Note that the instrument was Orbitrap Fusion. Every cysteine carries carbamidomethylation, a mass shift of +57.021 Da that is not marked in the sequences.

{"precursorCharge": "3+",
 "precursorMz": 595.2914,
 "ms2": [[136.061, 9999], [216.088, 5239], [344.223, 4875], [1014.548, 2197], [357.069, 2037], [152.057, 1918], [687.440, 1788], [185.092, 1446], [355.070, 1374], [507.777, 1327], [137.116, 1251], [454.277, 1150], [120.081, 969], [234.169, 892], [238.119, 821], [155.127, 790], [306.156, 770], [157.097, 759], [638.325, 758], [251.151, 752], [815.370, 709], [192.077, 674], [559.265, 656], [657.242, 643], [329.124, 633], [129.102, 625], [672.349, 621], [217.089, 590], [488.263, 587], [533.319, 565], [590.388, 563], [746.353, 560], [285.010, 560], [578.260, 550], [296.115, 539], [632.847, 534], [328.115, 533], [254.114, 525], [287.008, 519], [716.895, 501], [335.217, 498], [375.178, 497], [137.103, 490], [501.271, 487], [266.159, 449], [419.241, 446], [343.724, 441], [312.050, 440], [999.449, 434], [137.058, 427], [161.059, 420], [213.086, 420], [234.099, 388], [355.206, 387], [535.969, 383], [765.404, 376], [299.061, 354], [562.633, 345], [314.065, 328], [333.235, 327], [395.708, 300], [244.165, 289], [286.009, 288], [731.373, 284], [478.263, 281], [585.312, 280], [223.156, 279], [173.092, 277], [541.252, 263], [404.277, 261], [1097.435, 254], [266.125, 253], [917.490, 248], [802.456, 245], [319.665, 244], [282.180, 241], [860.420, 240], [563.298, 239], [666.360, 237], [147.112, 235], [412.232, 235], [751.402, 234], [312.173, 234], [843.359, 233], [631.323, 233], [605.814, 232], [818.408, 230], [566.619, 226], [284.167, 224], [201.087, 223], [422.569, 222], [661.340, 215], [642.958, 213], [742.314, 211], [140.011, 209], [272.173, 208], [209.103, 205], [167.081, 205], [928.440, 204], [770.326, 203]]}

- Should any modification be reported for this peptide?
  Yes, the following: phosphorylation on S3, a heavy SILAC label on K12 and a heavy SILAC label on K16.

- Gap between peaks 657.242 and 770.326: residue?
  The separation is 113.084, consistent with leucine or isoleucine (L/I) at residue mass 113.084.

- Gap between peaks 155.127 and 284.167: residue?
  The gap amounts to 129.040; the matching residue is glutamate (E) at residue mass 129.043.

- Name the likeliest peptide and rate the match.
  SPS[Phospho]PAHLPDDPK[Label:13C(6)15N(2)]VAEK[Label:13C(6)15N(2)] [fairly high]

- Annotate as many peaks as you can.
  y(1) = 155.127 | y(2) = 284.167 | y(3) = 355.206 | y(4) = 454.277 | y(5) = 590.388 | y(6) = 687.440 | y(6)^2 = 344.223 | y(7) = 802.456 | y(8) = 917.490 | y(9) = 1014.548 | y(9)^2 = 507.777 | y(11)^2 = 632.847 | y(13)^2 = 716.895 | y(13)^3 = 478.263 | b(2) = 185.092 | b(6) = 657.242 | b(6)^2 = 329.124 | b(7) = 770.326 | b(10) = 1097.435 | b(15)^2 = 815.370 | y(1)-H2O = 137.116 | y(2)-H2O = 266.159 | y(6)-H2O^2 = 335.217 | y(14)-H3PO4^2 = 751.402 | b(2)-H2O = 167.081 | b(3)-H3PO4 = 254.114 | b(6)-H3PO4 = 559.265 | b(7)-H3PO4 = 672.349 | b(10)-H3PO4 = 999.449 | a(2) = 157.097 | p-H3PO4^3 = 562.633 | internal-PAH = 306.156 | internal-PDD = 328.115 | internal-PK[Label:13C(6)15N(2)]V = 333.235 | internal-PK[Label:13C(6)15N(2)]VA = 404.277 | internal-PAHL = 419.241 | internal-PK[Label:13C(6)15N(2)]VAE = 533.319 | internal-PAHLPD = 631.323